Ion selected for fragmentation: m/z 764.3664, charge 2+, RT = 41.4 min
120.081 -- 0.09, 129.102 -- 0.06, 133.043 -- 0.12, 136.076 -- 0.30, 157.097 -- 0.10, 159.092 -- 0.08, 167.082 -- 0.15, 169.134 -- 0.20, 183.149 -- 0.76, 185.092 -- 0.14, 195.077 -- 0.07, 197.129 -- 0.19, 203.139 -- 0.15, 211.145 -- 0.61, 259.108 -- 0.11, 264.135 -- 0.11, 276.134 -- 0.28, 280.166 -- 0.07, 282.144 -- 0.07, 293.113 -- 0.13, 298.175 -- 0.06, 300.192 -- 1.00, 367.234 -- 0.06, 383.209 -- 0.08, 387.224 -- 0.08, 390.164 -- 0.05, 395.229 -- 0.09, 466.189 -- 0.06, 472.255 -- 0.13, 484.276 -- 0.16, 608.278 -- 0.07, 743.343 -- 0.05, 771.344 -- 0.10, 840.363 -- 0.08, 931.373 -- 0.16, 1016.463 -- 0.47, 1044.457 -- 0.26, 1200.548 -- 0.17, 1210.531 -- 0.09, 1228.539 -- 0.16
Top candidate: SRGSGYYC(cam)LPSPLA (confidence 0.99)
Modified residues: carbamidomethylation on C8; Elemental formula: C67H102N18O21S; Calculated monoisotopic mass: 1526.7188 Da; Precursor error: -0.3 ppm; Matched intensity: 53%; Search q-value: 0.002; Observed mass: 1526.718 Da; Specificity: one end was not made by the enzyme; Order taken from the database: S1-Y6, L13-A14
Peaks accounted for:
ion	m/z
y2 +LA	203.139
y3 +P	300.192
y4 +S	387.224
y5 +P	484.276
b6	608.278
b7 +Y	771.344
b8 +C(cam)	931.373
b8++	466.189
b9 +L	1044.457
b11 +PS	1228.539
b11-H2O	1210.531
a7	743.343
a9	1016.463
a11	1200.548
int. PSP-H2O	264.135
int. LPS-H2O	280.166
int. PSP	282.144
int. LPS	298.175
int. LPSP	395.229
imm C(cam)	133.043
imm Y	136.076

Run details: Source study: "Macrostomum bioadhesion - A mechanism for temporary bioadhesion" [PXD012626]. The sample was taken from Macrostomum lignano. Experimental condition: strain: DV1. Protein digestion was performed with trypsin. For these measurements the instrument was Q Exactive and fragmentation was done by HCD.